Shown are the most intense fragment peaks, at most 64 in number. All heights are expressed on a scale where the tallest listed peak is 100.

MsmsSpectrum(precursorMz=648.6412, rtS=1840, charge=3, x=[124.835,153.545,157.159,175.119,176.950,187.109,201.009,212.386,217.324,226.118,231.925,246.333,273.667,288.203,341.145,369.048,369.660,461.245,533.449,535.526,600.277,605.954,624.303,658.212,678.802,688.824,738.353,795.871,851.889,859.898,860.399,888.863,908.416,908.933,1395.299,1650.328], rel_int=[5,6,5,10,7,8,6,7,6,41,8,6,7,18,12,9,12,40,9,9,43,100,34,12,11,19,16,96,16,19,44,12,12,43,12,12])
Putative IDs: {"GAPQDVEGERDTLDQTGR": "90%"}
Modified residues: none
Chemical formula: C77H126N26O33
Theoretical neutral mass: 1942.8981 Da
Share of listed intensity explained: 54%
Bond coverage: 8 of 17
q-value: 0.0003
Protein's organism: Candidatus Thiodictyon
Neutral mass: 1942.902 Da
Peak labels:
175.119: y1
226.118: b3
341.145: internal PQD
461.245: y4
605.954: y16 3+
624.303: y11 2+
688.824: y12 2+
738.353: y13 2+
795.871: y14 2+
859.898: y15 2+
908.416: y16 2+

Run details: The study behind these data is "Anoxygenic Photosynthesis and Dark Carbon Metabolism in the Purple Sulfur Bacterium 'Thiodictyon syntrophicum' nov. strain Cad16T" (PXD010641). The sample originates from Candidatus Thiodictyon syntrophicum str. Cad16. The sample: strain: Cad16T; genome: GCA_002813775.1; material: cells from in situ dialysis bag culture; medium: autotrophic Pfennig's medium II; setting: Lake Cadagno chemocline, in situ. Proteolytic enzyme: trypsin. Peptides were fragmented with HCD and the spectra were recorded on Q Exactive.